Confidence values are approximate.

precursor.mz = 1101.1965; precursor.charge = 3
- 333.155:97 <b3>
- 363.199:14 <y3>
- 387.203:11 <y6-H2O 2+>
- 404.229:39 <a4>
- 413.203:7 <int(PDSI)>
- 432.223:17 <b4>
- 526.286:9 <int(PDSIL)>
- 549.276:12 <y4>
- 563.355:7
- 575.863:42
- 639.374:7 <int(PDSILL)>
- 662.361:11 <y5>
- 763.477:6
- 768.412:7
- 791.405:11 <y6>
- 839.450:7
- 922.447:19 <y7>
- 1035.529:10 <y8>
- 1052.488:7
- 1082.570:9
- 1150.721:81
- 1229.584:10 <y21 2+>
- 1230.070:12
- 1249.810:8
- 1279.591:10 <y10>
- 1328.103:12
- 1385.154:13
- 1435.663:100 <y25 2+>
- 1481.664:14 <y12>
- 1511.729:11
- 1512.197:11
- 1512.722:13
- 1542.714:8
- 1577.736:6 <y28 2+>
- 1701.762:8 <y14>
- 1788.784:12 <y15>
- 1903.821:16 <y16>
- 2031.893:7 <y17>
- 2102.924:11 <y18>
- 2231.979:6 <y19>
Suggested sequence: FANVPDSILLEAKDSGYSDDEIMELWSTR (probable)
Modifications: none; Formula: C145H221N35O51S; Precursor mass error: +5.5 ppm; Backbone bonds with an ion: 18 of 28; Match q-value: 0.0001; Source protein: Pogo transposable element with ZNF domain (Pogz, Q8BZH4); Location: 1179-1207; Neutral mass: 3300.568 Da; Residues the ladder does not order: A2-N3, P5-I8, G16-Y17, S18-D19, D20-E21, S27-R29

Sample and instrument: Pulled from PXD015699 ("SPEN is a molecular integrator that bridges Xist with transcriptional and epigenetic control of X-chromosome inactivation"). The sample derives from Mus musculus. The sample: material: nuclear extract; extract: GFP-trap immunoprecipitate. Proteins were digested with trypsin. MS instrument: Q Exactive HF-X | fragmentation: HCD.